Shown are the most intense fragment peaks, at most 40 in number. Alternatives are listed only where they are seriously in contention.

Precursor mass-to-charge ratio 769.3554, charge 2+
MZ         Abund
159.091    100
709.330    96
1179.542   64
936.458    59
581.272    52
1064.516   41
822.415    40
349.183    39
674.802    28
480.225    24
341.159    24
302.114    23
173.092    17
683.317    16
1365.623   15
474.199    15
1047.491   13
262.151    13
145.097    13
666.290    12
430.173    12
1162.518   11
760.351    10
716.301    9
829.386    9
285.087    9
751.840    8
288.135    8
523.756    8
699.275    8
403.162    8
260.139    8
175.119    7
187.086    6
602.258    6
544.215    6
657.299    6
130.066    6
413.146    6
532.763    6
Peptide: ATWDQNIQTMSSR
How sure: 0.99
Modifications: none | Mass error: -1.8 ppm | Bonds covered: 11 of 12 | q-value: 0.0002 | Measured neutral mass: 1536.696 Da | Order not fixed by the main ion series: A1-T2
Fragment matches: {"175.12": "y1", "262.15": "y2", "349.18": "y3", "480.23": "y4", "581.27": "y5", "709.33": "y6", "822.42": "y7", "936.46": "y8", "1064.52": "y9", "532.76": "y9^2", "1179.54": "y10", "1365.62": "y11", "683.32": "y11^2", "173.09": "b2", "474.20": "b4", "602.26": "b5", "716.30": "b6", "829.39": "b7", "1047.49": "y9-17", "523.76": "y9-18^2", "1162.52": "y10-17", "674.80": "y11-17^2", "341.16": "b3-18", "699.28": "b6-17", "145.10": "a2", "760.35": "precursor-18^2", "260.14": "int TW-28", "288.14": "int TW", "302.11": "int WD", "403.16": "int TWD", "430.17": "int WDQ", "544.22": "int WDQN", "159.09": "immonium W"}

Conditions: The sample material stems from Heligmosomoides polygyrus bakeri. The study compares the excretory-secretory proteins of Heligmosomoides polygyrus bakeri fourth-stage larvae, males and females, that developed in mice with dextran sulphate sodium-induced colitis or in untreated control mice. Larvae were collected six days after infection, cultured by sex, and their secreted proteins identified by LC-MS/MS. Conditions of this sample: material: excretory-secretory products; time: L4 stage (6 days post infection). Proteins were proteolysed with trypsin. What were the spectra measured on? LTQ Orbitrap Elite.